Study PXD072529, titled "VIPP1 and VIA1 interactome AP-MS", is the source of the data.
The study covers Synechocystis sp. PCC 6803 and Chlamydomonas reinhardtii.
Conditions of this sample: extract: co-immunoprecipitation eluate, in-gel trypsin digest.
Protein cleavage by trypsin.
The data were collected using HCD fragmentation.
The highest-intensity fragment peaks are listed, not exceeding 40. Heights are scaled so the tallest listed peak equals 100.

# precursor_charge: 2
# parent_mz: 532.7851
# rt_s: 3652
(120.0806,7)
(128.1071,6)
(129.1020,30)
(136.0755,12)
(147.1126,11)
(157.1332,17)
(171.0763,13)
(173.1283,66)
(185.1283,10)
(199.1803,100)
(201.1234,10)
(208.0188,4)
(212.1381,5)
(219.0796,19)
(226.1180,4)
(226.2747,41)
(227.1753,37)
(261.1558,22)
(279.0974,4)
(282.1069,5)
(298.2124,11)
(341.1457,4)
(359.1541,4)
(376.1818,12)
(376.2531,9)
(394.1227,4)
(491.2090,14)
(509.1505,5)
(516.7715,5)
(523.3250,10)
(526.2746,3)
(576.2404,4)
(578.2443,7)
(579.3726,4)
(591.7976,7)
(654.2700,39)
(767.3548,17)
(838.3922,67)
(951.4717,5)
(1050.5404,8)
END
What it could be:
1) LIALYDDNK | confident
Modifications: none | Elemental formula: C48H77N11O16 | Theoretical neutral mass: 1063.5550 Da | Precursor mass error: +0.6 ppm | Share of listed intensity explained: 63% | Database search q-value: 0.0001 | Protein: transketolase (CHLRE_02g080200v5, A8IAN1) | Residues: 231-239 | Residues the ladder does not order: none
Peak identities: 129.10 [y1-H2O+] | 136.08 [imm Y] | 147.11 [y1+] | 157.13 [internal IA-CO] | 185.13 [internal IA] | 199.18 [a2+] | 227.18 [b2+] | 261.16 [y2+] | 279.10 [internal YD] | 298.21 [b3+] | 359.15 [y3-NH3+] | 376.18 [y3+] | 394.12 [internal YDD] | 491.21 [y4+] | 654.27 [y5+] | 767.35 [y6+] | 838.39 [y7+] | 951.47 [y8+]